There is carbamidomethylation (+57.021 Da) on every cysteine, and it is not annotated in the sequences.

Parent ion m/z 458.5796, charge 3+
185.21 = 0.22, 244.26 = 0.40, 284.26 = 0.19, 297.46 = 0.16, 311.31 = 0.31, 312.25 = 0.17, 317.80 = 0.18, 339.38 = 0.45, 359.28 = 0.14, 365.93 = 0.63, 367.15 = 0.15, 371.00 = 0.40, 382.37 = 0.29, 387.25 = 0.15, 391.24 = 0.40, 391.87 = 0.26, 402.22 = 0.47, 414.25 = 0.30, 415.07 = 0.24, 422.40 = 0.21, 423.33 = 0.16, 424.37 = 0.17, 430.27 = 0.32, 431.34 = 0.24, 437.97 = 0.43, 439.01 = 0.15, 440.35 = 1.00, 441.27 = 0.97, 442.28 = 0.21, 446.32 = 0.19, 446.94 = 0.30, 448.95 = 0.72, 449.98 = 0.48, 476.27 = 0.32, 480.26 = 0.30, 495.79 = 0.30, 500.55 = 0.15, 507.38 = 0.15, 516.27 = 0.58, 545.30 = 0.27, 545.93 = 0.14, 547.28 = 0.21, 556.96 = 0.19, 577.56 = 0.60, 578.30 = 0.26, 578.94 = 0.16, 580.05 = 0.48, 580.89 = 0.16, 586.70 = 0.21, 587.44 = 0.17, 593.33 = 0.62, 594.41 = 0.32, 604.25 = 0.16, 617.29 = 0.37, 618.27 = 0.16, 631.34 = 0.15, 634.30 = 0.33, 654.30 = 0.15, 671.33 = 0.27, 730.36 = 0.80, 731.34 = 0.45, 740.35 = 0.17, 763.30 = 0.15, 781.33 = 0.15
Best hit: HQTLLFSATMPK, probability 0.99
PTMs: none
Calculated mass: 1372.7173 Da
Error: -0.2 ppm
Share of listed intensity explained: 22%
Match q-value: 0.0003
Protein's organism: Chlamydomonas reinhardtii
Stretches of unproven order: H1-L4, P11-K12
Peak assignments:
y2 244.26
b5++ 297.46
y6++ 317.80
b6++ 371.00
y7++ 391.24
b7++ 414.25
y4 476.27
b4 480.26
b9++ 500.55
y5 547.28
b5 593.33
b5 13C 594.41
y6 634.30
b6 740.35
y7 781.33

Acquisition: The sample analysed here came from Chlamydomonas reinhardtii. Sample conditions: run type: fraction series; material: whole cells; fraction: 50. Enzymatic digestion was performed using trypsin. Fragment ions were generated by CID. Expect fragment mass errors of up to 0.5 m/z.